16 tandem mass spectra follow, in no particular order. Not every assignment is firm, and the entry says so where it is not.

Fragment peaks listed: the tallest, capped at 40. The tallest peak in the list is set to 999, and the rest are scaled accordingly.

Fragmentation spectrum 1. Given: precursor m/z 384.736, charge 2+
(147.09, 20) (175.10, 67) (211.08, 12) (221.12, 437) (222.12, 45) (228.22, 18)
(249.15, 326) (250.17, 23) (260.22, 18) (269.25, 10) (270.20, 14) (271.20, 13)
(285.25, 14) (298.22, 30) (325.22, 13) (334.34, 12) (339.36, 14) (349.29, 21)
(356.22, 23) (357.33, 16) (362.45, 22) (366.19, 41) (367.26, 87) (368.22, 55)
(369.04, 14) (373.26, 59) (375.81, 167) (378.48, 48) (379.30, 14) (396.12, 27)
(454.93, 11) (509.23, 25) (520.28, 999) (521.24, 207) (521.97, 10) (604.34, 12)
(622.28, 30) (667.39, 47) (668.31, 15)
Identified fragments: -
Candidate: no reliable match

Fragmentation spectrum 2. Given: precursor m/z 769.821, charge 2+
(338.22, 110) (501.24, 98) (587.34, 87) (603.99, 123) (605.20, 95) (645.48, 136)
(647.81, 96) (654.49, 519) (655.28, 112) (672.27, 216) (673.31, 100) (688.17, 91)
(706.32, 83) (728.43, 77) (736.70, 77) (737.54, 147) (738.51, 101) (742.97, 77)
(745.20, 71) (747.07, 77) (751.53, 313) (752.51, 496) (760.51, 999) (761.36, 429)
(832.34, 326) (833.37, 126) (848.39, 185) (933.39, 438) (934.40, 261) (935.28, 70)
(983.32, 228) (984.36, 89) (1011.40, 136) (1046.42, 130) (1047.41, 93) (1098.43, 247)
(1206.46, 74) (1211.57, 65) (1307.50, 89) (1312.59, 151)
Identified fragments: -
Candidate: not identified

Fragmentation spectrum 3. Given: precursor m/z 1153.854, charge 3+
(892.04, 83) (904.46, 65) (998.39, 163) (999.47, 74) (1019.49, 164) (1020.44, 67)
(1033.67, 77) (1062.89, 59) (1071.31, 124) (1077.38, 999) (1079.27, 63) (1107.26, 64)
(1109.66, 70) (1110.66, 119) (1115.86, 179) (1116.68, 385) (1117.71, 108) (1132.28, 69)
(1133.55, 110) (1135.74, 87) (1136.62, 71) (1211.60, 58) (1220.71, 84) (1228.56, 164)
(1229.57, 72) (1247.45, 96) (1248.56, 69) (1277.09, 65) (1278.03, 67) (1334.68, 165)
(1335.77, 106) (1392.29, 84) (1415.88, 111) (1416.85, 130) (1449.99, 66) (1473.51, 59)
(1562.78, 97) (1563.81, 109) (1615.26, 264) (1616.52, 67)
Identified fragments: -
Candidate: not identified

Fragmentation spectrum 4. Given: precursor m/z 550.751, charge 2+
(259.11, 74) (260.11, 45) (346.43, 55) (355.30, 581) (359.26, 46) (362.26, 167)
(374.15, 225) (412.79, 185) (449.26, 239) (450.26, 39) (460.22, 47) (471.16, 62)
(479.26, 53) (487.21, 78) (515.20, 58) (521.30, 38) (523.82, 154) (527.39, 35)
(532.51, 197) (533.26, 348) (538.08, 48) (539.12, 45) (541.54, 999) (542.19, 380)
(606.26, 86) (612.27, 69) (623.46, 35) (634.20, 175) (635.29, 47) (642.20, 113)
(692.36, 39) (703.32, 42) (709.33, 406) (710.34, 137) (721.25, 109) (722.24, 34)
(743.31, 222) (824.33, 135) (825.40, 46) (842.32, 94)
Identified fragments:
362.26 → y3
449.26 → y4
612.27 → y5
709.33 → y6
355.30 → y6(2+)
824.33 → y7
412.79 → y7(2+)
692.36 → y6-NH3
259.11 → b2-H2O
374.15 → b3-H2O
471.16 → b4-H2O
634.20 → b5-H2O
721.25 → b6-H2O
541.54 → precursor-H2O(2+)
450.26 → y4+i
635.29 → b5-H2O+i
710.34 → y6+i
722.24 → b6-H2O+i
825.40 → y7+i
Candidate: EFDPYSSQK (confidence 85%); something unlisted (confidence 15%)

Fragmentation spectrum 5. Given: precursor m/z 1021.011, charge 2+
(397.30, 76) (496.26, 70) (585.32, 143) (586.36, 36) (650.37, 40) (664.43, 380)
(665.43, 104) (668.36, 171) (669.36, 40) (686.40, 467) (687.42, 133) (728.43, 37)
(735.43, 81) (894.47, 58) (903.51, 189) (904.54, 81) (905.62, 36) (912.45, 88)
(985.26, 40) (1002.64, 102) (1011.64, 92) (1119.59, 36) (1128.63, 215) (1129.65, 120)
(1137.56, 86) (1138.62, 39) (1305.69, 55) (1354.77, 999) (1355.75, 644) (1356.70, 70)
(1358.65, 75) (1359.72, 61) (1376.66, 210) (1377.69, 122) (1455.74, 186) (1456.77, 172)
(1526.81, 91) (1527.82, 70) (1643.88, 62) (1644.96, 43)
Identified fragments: -
Candidate: no reliable match

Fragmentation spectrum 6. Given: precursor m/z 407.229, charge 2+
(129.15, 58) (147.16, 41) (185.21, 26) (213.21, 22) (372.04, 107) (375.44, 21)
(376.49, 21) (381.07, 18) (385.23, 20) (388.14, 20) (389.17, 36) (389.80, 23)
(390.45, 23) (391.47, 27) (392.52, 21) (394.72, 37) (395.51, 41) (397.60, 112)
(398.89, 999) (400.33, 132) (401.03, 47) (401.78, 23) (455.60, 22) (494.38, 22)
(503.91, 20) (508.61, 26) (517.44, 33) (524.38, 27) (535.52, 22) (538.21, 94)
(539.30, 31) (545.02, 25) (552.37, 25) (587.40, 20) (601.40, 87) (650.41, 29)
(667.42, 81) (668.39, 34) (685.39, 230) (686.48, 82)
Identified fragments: -
Candidate: unidentified

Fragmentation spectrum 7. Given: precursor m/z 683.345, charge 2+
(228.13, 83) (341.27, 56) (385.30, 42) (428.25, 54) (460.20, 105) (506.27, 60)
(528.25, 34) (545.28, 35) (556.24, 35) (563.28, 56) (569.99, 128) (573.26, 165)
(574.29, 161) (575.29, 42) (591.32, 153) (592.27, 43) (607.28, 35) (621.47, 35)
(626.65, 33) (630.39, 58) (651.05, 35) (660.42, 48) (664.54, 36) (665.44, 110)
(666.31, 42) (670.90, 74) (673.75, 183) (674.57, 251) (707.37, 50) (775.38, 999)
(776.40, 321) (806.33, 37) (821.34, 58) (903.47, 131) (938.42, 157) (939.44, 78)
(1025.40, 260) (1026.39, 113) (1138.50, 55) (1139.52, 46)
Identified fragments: -
Candidate: no confident match

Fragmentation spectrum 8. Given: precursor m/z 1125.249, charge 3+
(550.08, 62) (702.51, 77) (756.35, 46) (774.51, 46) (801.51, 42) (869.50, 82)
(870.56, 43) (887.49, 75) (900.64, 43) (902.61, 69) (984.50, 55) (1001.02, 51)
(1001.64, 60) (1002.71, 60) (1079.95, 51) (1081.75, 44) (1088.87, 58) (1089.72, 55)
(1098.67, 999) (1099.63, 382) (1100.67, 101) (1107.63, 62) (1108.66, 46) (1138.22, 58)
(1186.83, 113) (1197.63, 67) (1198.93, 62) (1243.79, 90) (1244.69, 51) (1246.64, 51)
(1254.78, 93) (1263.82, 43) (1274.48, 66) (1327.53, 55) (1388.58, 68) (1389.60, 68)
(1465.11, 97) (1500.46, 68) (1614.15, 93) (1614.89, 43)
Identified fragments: -
Candidate: unassigned

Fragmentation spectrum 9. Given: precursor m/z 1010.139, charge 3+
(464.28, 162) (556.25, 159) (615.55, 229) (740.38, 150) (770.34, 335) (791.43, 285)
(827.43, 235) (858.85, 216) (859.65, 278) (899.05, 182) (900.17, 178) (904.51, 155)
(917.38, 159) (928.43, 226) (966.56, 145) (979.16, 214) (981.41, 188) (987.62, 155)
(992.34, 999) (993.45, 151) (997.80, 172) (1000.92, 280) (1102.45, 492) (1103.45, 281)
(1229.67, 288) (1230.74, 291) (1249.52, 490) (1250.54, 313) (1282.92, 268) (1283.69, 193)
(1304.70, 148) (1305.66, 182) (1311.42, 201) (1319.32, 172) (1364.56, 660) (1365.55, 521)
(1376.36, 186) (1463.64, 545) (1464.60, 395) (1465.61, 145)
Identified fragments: -
Candidate: no reliable match

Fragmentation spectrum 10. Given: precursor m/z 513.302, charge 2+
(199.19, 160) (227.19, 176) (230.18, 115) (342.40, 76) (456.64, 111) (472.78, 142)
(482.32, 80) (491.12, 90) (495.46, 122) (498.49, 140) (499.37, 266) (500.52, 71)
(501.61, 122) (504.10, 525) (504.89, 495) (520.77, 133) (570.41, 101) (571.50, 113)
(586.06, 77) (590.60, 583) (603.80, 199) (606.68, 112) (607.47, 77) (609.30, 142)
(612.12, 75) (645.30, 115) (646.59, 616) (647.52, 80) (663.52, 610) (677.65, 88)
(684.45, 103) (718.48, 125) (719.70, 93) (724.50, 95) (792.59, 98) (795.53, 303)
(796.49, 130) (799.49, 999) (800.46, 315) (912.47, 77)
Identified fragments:
499.37 → y5
570.41 → y6
684.45 → y7
799.49 → y8
912.47 → y9
227.19 → b2
342.40 → b3
482.32 → y5-NH3
199.19 → a2
504.10 → precursor-H2O(2+)
500.52 → y5+i
800.46 → y8+i
Candidate: ILDNAPVGVK (confidence 85%); something unlisted (confidence 15%)

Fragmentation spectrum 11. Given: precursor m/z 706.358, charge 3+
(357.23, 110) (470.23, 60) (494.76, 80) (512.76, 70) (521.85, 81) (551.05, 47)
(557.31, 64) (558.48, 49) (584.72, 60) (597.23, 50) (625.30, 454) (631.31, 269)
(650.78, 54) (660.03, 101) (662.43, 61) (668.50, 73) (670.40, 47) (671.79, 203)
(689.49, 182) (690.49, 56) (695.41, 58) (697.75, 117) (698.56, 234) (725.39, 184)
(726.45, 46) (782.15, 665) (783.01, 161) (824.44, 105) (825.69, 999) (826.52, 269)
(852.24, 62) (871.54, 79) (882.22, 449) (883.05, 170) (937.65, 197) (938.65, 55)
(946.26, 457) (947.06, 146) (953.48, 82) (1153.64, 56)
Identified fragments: -
Candidate: unassigned

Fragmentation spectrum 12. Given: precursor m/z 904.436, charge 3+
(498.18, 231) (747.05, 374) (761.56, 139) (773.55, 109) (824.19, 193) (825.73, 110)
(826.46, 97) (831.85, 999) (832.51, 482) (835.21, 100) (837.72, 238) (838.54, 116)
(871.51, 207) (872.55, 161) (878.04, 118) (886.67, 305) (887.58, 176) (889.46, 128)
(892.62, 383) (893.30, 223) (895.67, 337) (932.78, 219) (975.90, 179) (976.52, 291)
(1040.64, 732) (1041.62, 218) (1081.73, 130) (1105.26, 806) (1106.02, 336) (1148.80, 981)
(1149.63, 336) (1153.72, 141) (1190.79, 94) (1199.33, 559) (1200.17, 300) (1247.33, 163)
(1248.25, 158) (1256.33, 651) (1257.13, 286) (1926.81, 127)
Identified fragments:
932.78 → y17(2+)
975.90 → y18(2+)
1040.64 → y19(2+)
1105.26 → y20(2+)
1148.80 → y21(2+)
1199.33 → y22(2+)
1256.33 → y23(2+)
761.56 → b7
1247.33 → y23-H2O(2+) or b23(2+)
Candidate: SLNTSEESSTIEEASLNELRESSAK (confidence 90%)

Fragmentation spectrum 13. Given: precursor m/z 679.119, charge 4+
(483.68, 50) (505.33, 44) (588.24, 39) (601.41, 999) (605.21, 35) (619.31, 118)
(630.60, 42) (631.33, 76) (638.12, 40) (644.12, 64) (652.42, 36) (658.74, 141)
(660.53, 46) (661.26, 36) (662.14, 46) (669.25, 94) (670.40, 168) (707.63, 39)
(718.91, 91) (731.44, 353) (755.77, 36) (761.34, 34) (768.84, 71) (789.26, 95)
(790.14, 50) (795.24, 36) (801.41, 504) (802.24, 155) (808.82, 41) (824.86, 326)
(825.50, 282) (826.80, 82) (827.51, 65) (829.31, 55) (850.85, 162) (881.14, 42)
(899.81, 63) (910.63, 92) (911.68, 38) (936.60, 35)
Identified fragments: -
Candidate: no reliable match

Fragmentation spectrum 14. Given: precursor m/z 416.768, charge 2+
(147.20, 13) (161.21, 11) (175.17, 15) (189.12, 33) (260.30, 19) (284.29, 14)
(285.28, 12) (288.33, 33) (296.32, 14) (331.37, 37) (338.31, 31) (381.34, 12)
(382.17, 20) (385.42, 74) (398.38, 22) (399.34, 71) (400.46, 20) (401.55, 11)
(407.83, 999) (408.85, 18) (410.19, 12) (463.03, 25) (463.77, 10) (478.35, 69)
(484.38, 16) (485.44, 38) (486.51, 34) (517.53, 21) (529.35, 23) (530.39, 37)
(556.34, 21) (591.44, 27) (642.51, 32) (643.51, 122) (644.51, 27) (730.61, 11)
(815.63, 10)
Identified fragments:
331.37 → y3
478.35 → y4
591.44 → y5
338.31 → b3-NH3
485.44 → b4-NH3
556.34 → b5-NH3
407.83 → precursor-H2O(2+)
Candidate: QIIFALK (confidence 90%)

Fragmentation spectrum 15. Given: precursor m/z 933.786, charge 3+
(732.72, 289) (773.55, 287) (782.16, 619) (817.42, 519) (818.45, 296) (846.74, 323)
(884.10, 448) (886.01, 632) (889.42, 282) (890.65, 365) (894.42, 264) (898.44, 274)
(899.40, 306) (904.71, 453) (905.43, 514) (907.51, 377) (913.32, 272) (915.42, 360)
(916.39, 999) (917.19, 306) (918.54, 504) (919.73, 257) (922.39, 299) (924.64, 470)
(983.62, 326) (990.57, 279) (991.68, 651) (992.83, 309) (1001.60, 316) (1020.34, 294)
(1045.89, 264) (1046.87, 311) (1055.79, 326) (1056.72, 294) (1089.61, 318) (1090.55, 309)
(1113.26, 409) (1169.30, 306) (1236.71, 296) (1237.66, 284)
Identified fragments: -
Candidate: no peptide assigned

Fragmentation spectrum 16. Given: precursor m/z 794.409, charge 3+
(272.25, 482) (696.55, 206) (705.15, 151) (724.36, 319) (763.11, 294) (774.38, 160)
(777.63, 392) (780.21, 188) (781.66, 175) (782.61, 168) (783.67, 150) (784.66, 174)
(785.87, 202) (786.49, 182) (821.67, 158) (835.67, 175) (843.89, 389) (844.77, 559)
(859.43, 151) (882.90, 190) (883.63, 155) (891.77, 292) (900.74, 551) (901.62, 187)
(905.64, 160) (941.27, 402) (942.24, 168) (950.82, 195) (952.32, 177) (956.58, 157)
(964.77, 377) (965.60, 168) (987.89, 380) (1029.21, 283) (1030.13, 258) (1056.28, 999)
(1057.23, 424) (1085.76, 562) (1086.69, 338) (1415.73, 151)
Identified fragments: -
Candidate: none found

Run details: organism=Magallana gigas. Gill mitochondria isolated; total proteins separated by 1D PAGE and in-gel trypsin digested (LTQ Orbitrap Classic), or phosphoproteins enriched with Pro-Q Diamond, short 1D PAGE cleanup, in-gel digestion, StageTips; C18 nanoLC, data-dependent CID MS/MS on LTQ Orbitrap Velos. Protein digestion was performed with trypsin. Fragment m/z values are accurate only to about 0.5.